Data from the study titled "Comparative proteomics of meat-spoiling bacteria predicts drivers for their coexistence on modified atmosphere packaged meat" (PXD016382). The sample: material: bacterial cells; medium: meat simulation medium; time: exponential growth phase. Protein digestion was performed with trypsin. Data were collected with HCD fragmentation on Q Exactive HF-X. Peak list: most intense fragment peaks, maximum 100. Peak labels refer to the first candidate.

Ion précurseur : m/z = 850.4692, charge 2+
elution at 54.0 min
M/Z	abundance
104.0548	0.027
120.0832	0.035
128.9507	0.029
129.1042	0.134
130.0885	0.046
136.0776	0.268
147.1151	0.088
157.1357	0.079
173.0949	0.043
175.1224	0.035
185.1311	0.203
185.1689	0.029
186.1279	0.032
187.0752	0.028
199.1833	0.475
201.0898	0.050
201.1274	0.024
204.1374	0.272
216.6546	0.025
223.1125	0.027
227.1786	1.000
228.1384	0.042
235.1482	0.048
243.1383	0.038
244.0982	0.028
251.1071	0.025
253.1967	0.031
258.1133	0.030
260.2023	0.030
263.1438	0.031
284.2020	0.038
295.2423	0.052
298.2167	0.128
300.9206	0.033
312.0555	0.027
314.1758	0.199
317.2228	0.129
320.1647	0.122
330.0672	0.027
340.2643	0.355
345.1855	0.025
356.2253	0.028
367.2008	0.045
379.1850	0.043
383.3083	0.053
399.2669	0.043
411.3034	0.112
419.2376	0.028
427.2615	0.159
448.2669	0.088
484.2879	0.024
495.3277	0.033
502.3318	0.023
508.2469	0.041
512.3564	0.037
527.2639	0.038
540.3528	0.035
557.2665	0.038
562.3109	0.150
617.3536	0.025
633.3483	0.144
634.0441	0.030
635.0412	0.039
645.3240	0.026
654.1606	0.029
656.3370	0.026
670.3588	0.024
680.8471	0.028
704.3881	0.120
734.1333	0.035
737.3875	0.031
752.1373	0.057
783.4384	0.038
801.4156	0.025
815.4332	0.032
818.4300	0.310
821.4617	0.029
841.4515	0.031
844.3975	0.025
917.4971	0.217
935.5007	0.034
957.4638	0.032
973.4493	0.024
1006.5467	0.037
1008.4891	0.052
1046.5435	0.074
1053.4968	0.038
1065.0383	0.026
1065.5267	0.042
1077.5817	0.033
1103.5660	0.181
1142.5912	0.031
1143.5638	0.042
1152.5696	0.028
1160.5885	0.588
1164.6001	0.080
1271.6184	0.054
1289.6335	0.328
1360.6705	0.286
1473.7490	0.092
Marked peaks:
y1 +K 147.1151
y2 +G 204.1374
y3 +L 317.2228
y4 +M 448.2669
y5 +N 562.3109
y6 +A 633.3483
y7 +A 704.3881
y8 +N 818.4300
y9 +V 917.4971
y10 +E 1046.5435
y11 +G 1103.5660
y12 +G 1160.5885
y13 +E 1289.6335
y13++ 645.3240
y14 +A 1360.6705
y15 +L 1473.7490
y15++ 737.3875
b2 +LL 227.1786
b3 +L 340.2643
b4 +A 411.3034
b8 783.4384
y1-H2O 129.1042
y1-NH3 130.0885
y2-H2O 186.1279
y12-NH3 1143.5638
y13-H2O 1271.6184
a2 199.1833
a4 383.3083
int(LA-CO) 157.1357
int(AE-CO) 173.0949
int(LA) 185.1311
int(EG) 187.0752
int(AE) 201.0898
int(EGG) 244.0982
int(AEG) 258.1133
int(LLA) 298.2167
int(LAE) 314.1758
int(LLAE) 427.2615
imm M 104.0548
Proposed sequence: LLLAEGGEVNAANMLGK 99%
Molecular formula: C73H126N20O24S
Calculated mass: 1698.8975 Da
Precursor mass error: +15.5 ppm
Bond coverage: 15 of 16
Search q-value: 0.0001
Protein match: CDP-diacylglycerol--glycerol-3-phosphate 3-phosphatidyltransferase (pgsA, A0A1D2LKF2)
Residues: 118-134
Protein's organism: Brochothrix thermosphacta
Measured neutral mass: 1698.924 Da
Residues the ladder does not order: none